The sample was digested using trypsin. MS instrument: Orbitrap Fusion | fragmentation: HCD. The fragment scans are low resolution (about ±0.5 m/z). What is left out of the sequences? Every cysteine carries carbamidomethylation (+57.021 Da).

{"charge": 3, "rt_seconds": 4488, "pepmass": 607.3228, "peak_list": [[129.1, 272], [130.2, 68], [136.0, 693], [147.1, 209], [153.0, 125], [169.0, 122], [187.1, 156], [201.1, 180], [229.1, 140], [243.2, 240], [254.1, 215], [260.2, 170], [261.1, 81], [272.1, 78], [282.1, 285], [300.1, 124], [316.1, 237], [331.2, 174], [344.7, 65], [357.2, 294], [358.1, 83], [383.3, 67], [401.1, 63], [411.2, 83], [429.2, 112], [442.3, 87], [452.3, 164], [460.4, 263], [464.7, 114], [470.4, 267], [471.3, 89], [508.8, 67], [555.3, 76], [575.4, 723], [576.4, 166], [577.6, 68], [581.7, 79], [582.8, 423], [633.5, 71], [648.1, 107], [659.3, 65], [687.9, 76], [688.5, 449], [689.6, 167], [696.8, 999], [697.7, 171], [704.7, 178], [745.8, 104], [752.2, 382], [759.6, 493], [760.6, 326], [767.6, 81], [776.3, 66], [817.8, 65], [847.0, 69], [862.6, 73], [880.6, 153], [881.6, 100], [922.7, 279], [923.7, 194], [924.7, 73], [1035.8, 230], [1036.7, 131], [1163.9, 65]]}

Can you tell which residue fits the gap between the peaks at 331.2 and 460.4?
Gap of 129.2 observed, consistent with residue mass 129.0 for glutamate (E).

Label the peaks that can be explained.
ion	m/z
Y immonium	136.0
y1	147.1
b2	187.1
y2-NH3	243.2
y2	260.2
b3	300.1
y3	331.2
y6++	344.7
b4-H2O	411.2
b4	429.2
y4-H2O	442.3
y4	460.4
y5	575.4
y5 isotope	576.4
y10++	582.8
y11++	648.1
y6	688.5
y6 isotope	689.6
y12++	696.8
b13++	745.8
y13-H2O++	752.2
y7	759.6
y14++	817.8
b8-H2O	880.6
b8-H2O isotope	881.6
y8	922.7
y8 isotope	923.7
y9	1035.8
y9 isotope	1036.7
y10	1163.9

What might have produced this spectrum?
EGLEPMKLYAIDEAIK
P(correct): 99%

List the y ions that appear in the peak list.
y1, y2, y3, y4, y5, y6, y7, y8, y9, y10, y11, y12 and y14.

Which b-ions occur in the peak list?
b2, b3, b4 and b13.

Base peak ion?
m/z 696.8: y12++, the last 12 residues (PMKLYAIDEAIK), charge 2+.